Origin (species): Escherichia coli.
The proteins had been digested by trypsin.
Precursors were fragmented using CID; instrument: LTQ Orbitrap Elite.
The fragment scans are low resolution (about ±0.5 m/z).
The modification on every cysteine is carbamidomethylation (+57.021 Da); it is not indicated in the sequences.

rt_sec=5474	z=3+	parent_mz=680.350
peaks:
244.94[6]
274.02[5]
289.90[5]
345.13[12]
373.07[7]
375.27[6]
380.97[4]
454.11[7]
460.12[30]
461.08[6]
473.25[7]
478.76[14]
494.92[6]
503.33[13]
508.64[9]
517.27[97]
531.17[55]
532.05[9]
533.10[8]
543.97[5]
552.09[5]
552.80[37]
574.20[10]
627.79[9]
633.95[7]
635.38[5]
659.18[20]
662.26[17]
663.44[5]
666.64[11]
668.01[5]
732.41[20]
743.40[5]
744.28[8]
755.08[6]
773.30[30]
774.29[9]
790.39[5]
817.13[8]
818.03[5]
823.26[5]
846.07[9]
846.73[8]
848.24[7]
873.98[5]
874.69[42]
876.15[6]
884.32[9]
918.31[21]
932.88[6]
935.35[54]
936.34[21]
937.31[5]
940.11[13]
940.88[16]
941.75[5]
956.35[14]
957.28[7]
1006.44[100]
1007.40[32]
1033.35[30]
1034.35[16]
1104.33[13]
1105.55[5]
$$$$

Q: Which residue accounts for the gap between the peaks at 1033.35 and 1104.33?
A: The residue mass of alanine (A) is 71.04, which matches the gap of 70.98.

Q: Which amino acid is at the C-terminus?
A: Arginine, written R.

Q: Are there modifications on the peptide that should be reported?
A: No modification to report.

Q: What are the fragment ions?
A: 1006.44 (b10) | 517.27 (y9 2+) | 531.17 (y5) | 935.35 (b9) | 552.80 (y10 2+) | 1007.40 (b10 isotope) | 1033.35 (y9) | 773.30 (y7) | 460.12 (y4) | 918.31 (y8-H2O or b9-NH3) | 936.34 (y8) | 659.18 (y6) | 1034.35 (y9 isotope) | 940.88 (y17 2+) | 1104.33 (y10) | 345.13 (y3) | 774.29 (y7 isotope) | 627.79 (y17 3+) | 884.32 (y16 2+) | 532.05 (y5 isotope) | 508.64 (y9-NH3 2+ or y9-H2O 2+) | 633.95 (b12 2+) | 932.88 (b18 2+) | 461.08 (y4 isotope) | 244.94 (a3) | 790.39 (b15 2+) | 274.02 (y2) | 937.31 (y8 isotope)

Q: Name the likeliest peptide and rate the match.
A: SANGELHLIAPYNQADAVR, 99%

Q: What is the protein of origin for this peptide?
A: tRNA (adenine(37)-N6)-methyltransferase (trmO, P28634), residues 31 to 49.